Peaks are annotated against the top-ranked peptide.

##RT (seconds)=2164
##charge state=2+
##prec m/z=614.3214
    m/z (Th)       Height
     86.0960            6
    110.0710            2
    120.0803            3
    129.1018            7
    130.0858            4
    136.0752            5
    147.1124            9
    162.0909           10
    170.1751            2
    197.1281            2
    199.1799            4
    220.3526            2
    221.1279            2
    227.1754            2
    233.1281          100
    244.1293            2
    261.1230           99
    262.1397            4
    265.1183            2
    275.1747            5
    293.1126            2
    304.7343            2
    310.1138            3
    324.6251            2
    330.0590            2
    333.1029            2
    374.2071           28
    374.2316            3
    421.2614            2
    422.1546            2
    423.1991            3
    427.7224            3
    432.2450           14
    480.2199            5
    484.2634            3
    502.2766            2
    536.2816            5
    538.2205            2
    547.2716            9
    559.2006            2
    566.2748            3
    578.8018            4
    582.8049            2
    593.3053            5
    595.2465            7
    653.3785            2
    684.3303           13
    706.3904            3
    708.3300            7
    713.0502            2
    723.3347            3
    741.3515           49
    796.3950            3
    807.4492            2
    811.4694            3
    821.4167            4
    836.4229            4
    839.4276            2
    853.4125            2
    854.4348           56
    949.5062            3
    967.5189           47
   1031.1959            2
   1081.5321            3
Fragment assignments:
ion	m/z
a2+	233.1281
b2+	261.1230
y8+	854.4348
y7+	741.3515
y9+	967.5189
b3+	374.2071
y4+	432.2450
y6+	684.3303
y5+	547.2716
y1+	147.1124
y1-H2O+	129.1018
Imm-L/I	86.0960
Imm-Y	136.0752
internal II-CO	199.1799
y8-H2O+	836.4229
y1-NH3+	130.0858
y2+	262.1397
y9++	484.2634
b7+	796.3950
b10+	1081.5321
y9-H2O+	949.5062
internal IGHD	423.1991
internal GHD	310.1138
y8++	427.7224
y7-H2O+	723.3347
b8+	853.4125
Imm-H	110.0710
internal II	227.1754
y2-H2O+	244.1293
Candidate: [+26.0157]-AYIIGHDGLDK
Probability: 30%

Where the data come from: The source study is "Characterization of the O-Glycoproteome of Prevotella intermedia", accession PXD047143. Derived from Prevotella intermedia ATCC 25611 = DSM 20706. Experimental condition: strain: ATCC 25611. enzyme=trypsin. Mass spectrometer: Orbitrap Fusion Lumos.